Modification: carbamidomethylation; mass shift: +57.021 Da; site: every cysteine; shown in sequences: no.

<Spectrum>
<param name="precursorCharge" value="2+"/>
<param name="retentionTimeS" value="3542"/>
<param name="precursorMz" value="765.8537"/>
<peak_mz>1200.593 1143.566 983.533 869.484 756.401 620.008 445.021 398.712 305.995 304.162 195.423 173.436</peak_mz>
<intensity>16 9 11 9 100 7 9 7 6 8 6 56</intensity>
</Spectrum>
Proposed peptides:
1. GGSEGCNIPQNIER [90%]
Modified residues: only the fixed ones
Calculated monoisotopic mass: 1529.6893 Da
Precursor mass error: +2.3 ppm
Intensity explained: 63%
Cleavages seen: 6 of 13
Residues whose order the peaks leave open: G1-E4, P9-I12, E13-R14
Labelled peaks:
ion	m/z
y2+	304.162
y6+	756.401
y7+	869.484
y8+	983.533
y9+	1143.566
y10+	1200.593

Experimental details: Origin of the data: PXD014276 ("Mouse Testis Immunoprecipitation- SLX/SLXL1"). organism=Mus musculus. Conditions of this sample: material: testis lysate; treatment: SLX/SLXL1 antibody immunoprecipitation. The proteins underwent trypsin digestion. Fragmentation used: HCD.